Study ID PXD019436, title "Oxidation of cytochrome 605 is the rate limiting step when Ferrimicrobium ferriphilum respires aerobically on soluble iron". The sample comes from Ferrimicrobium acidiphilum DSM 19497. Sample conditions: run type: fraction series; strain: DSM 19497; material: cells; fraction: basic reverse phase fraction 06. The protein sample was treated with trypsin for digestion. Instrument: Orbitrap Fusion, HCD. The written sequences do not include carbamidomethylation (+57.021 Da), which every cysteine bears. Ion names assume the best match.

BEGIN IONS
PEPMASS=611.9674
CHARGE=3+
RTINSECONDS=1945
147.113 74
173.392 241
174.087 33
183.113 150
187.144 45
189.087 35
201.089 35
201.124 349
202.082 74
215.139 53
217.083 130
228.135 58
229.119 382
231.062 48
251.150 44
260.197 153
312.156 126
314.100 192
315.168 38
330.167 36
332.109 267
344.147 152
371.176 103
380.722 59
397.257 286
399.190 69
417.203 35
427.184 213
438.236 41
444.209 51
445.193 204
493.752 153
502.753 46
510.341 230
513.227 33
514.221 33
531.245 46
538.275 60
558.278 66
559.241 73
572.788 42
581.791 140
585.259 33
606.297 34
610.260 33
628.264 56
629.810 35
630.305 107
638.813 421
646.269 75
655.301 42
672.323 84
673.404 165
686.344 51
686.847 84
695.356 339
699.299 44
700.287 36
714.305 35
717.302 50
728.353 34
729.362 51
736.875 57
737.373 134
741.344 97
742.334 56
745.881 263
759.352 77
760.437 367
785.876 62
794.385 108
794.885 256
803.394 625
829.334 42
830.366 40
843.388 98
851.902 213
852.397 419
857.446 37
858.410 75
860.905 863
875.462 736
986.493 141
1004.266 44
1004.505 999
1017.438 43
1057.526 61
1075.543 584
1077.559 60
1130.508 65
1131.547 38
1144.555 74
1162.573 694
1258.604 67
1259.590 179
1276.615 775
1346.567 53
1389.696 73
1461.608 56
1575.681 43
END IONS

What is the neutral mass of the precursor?
Neutral mass = 3 × (m/z − 1.00728) = 1832.880 Da.

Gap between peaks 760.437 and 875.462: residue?
A difference of 115.025 is observed; it matches aspartate (D), residue mass 115.027.

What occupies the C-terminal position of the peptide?
Lysine, K.

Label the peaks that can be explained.
mz,ion
1004.505,y8+
860.905,y15++
1276.615,y11+
875.462,y7+
1162.573,y10+
803.394,y14++
1075.543,y9+
638.813,y11++
852.397,y15-NH3++
229.119,b2+
760.437,y6+
201.124,a2+
695.356,y12++
397.257,y3+
332.109,DDT internal
745.881,y13++
794.885,y14-NH3++
510.341,y4+
427.184,b4-H2O+
851.902,y15-H2O++
445.193,b4+
314.100,DDT-H2O internal
1259.590,y11-NH3+
673.404,y5+
260.197,y2+
493.752,y8-H2O++
344.147,b3+
986.493,y8-H2O+
581.791,y10++
737.373,y13-NH3++
217.083,DT internal
312.156,DTL-H2O internal
794.385,y14-H2O++
630.305,y11-NH3++
741.344,b7-H2O+
672.323,b6+
686.847,y12-NH3++
759.352,b7+
147.113,y1+
202.082,NS internal
1389.696,y12+
1258.604,y11-H2O+
558.278,b5+
1057.526,y9-H2O+
538.275,y9++
380.722,y6++
228.135,LN internal
736.875,y13-H2O++
742.334,b7-NH3+
215.139,TL internal
686.344,y12-H2O++
444.209,DTLN internal
231.062,DD internal
502.753,y8++
187.144,TL-CO internal
251.150,LH internal
655.301,b6-NH3+
572.788,y10-H2O++
438.236,y7++
315.168,LNS internal
857.446,y7-H2O+
330.167,DTL internal
629.810,y11-H2O++
201.089,AE internal
189.087,DT-CO internal
606.297,prec-NH3+++
174.087,NS-CO internal

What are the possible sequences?
IDDTLNSAEDSYLHLK, secure